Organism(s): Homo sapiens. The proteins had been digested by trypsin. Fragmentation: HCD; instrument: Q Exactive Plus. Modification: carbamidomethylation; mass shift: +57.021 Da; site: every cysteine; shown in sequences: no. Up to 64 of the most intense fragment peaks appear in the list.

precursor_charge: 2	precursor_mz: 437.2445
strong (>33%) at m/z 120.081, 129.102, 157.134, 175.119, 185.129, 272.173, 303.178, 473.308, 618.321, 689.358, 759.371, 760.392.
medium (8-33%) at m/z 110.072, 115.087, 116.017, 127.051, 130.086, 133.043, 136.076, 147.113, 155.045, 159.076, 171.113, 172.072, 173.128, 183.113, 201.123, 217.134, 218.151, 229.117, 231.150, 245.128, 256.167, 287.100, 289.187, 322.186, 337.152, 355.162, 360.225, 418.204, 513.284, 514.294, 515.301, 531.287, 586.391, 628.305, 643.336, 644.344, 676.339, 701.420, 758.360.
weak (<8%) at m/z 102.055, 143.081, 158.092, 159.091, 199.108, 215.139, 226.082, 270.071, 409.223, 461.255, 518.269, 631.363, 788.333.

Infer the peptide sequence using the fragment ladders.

In neutral form, the 2+ precursor at m/z 437.2445 has a mass of 872.474 Da.

y ladder, read from the C-terminal end, beginning with water plus a proton (19.018):
y1 175.119: +156.101 = R
y? 303.178: +128.059 = possibly Q, or A + G
y? 418.204: +115.026 = D
y? 531.287: +113.083 = L/I
y? 618.321: +87.034 = S
y? 689.358: +71.037 = A
y? 760.392: +71.034 = A
What is left from the last y ion to MH+: 113.09 = L/I

b series read N-terminus first; origin at a proton (1.007):
b2 185.129: +184.122 = possibly A + L/I
b3 256.167: +71.038 = A

These steps get as far as LAASLD[128.059 Da]R, leaving the gaps open. I and L are not distinguished.

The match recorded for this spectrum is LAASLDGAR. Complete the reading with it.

GA weighs 128.059, for the gap of 128.059.
Peptide mass: 872.472 Da (calculated).

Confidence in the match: 0.99
Annotation:
157.134: a2
158.092: y1-NH3
175.119: y1
185.129: b2
256.167: b3
303.178: y3
418.204: y4
513.284: y5-H2O
531.287: y5
618.321: y6
689.358: y7
760.392: y8